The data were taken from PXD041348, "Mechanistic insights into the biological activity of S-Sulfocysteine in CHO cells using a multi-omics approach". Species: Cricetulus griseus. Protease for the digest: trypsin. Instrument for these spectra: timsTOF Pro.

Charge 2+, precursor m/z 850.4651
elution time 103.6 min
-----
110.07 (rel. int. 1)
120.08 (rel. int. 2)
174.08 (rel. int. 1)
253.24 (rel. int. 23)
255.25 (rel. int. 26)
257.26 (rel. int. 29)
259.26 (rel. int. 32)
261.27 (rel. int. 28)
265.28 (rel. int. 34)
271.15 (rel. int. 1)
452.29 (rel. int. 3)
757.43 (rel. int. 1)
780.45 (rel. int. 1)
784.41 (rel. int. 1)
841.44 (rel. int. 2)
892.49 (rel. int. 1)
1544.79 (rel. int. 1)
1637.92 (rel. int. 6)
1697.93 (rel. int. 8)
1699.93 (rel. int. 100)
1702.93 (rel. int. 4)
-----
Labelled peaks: [(120.08, "Imm-F"), (757.43, "b4"), (780.45, "y5"), (1699.93, "precursor")]
What it could be:
1) (tmtpro)-FFSAYGSGQK(tmtpro)	weak
Observed mass: 1698.916 Da